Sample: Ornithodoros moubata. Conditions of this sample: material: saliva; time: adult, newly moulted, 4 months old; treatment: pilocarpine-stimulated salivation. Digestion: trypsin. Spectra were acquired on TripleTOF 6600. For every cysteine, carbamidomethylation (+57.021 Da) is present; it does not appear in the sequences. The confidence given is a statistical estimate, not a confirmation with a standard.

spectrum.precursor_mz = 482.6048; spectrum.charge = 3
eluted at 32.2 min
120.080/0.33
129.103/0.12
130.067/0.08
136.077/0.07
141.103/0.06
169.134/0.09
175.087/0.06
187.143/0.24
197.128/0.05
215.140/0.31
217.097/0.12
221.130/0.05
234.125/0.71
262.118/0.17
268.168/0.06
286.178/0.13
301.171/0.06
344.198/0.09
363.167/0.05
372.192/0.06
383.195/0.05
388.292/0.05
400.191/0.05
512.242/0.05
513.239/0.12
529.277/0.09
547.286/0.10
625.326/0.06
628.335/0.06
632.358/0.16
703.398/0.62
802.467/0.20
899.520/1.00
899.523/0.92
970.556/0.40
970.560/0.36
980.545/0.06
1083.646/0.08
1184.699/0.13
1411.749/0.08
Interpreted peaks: 388.292 y_3 +LKK | 632.358 y_5 +DE | 703.398 y_6 +A | 802.467 y_7 +V | 899.520 y_8 +P | 970.556 y_9 +A | 1083.646 y_10 +L | 1184.699 y_11 +T | 262.118 b_2 +NF | 363.167 b_3 +T | 547.286 b_5 +LA | 129.103 y_1-H2O | 529.277 b_5-H2O | 234.125 a_2 | 169.134 int(PV-CO) | 187.143 int(TL-CO) | 197.128 int(PV) | 215.140 int(TL) | 268.168 int(APV) | 286.178 int(TLA) | 383.195 int(PVAD) | 512.242 int(PVADE) | 625.326 int(PVADEL) | 120.080 Imm-F
Hits:
#1 NFTLAPVADELKK | very strong
Modifications: none
Chemical formula: C66H108N16O20
Precursor mass error: -0.0 ppm
Matched intensity: 70%
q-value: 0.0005
From protein: Phosphoglycerate kinase (A0A1Z5LI89)
Position in protein: 74-86
Measured neutral mass: 1444.793 Da
Stretches of unproven order: N1-F2, D9-E10, L11-K13